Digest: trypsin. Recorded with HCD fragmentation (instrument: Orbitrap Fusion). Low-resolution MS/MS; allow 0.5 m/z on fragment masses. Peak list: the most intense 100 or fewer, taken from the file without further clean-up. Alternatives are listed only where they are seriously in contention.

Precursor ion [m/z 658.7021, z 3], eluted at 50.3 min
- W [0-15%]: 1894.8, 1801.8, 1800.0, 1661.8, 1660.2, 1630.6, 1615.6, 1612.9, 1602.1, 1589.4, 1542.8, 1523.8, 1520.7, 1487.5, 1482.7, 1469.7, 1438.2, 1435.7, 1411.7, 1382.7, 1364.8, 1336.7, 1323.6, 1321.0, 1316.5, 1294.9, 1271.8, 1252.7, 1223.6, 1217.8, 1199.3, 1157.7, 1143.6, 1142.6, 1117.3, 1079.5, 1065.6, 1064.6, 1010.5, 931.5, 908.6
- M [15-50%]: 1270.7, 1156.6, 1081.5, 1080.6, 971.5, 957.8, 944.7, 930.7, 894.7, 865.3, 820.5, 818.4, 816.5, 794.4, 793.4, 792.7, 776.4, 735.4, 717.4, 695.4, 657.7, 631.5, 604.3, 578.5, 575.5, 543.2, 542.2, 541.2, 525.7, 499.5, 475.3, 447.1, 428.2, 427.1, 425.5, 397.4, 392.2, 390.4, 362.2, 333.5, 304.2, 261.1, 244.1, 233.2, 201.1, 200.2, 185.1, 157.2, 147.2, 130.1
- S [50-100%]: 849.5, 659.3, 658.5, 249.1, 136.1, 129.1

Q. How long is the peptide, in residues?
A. The peptide is 17 residues long.

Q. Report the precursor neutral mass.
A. 1973.084 Da, i.e. (m/z − 1.00728) × 3.

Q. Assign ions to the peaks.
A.
147.2: y1
261.1: y2
362.2: y3
475.3: y4
604.3: y5
717.4: y6
816.5: y7
944.7: y8
1156.6: y10
1270.7: y11
1469.7: y13
735.4: y13^2
849.5: y15^2
392.2: b3
818.4: b7
1612.9: b14
129.1: y1-H2O
244.1: y2-NH3
1252.7: y11-H2O
1482.7: b13-NH3
249.1: a2
136.1: imm(Y)
1157.7: y10+i
1271.8: y11+i

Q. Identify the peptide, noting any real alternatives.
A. LYDLAKNPDKVLELTNK
Confidence: 99%

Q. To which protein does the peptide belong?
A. Nuclear pore complex protein Nup93 (nup93, Q7ZX96), residues 629 to 645.

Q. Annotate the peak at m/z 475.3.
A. The peak at m/z 475.3 comes from y4, that is, the last 4 residues (LTNK), charge 1+.

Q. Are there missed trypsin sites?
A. 2; cleavage was missed after K6 and K10.

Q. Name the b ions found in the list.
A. b3, b7 and b14.